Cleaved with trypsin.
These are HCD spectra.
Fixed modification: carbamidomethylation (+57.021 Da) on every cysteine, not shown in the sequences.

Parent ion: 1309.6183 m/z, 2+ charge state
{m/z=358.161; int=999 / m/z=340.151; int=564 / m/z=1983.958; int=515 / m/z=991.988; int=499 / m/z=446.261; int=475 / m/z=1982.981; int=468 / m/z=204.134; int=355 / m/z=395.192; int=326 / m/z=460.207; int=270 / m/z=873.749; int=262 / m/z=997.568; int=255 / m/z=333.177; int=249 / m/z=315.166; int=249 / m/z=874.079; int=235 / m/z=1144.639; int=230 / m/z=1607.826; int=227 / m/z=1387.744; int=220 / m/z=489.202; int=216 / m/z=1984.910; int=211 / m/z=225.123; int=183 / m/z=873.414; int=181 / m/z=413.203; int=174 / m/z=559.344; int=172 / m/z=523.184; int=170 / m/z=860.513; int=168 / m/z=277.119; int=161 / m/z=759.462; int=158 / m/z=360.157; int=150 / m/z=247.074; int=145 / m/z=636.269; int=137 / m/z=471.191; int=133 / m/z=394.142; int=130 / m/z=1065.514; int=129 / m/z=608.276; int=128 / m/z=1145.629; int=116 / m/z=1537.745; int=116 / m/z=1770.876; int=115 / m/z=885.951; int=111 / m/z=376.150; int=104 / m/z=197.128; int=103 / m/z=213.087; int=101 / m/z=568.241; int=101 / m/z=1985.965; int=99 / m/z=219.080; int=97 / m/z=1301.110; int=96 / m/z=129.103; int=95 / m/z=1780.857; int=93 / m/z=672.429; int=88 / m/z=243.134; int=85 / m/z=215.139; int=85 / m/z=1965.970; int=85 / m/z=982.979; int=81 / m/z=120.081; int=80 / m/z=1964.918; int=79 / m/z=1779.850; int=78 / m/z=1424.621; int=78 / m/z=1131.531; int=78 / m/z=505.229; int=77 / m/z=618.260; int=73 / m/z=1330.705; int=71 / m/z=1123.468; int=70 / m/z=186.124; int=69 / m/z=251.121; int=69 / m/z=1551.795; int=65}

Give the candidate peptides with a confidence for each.
ELDMFPDYGYGWFHTSLILEGK
Posterior probability: 0.99
Other contenders: none

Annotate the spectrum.
  120.081 immonium F
  129.103 y_1-H2O
  186.124 y_2-H2O
  204.134 y_2
  213.087 int(PD)
  215.139 a_2
  219.080 int(DM-CO)
  225.123 b_2-H2O
  243.134 b_2
  247.074 int(DM)
  315.166 y_3-H2O
  333.177 y_3
  340.151 b_3-H2O
  358.161 b_3
  360.157 int(LDM)
  376.150 int(PDY)
  394.142 int(DMF)
  446.261 y_4
  471.191 b_4-H2O
  489.202 b_4
  559.344 y_5
  608.276 a_5
  618.260 b_5-H2O
  636.269 b_5
  672.429 y_6
  759.462 y_7
  860.513 y_8
  885.951 y_15²⁺
  982.979 y_17-H2O²⁺
  991.988 y_17²⁺
  997.568 y_9
  1065.514 y_18²⁺
  1144.639 y_10
  1301.110 parent-NH3²⁺
  1330.705 y_11
  1387.744 y_12
  1607.826 y_14
  1770.876 y_15
  1982.981 y_17

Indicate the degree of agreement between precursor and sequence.
Referenced to the computed m/z of 1309.6172, the error is +0.8 ppm.

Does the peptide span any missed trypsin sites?
No, none.

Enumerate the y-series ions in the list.
y2, y3, y4, y5, y6, y7, y8, y9, y10, y11, y12, y14, y15, y17 and y18.

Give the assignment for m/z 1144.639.
The ion y_10 gives the peak at m/z 1144.639; it corresponds to the last 10 residues (FHTSLILEGK), charge 1+.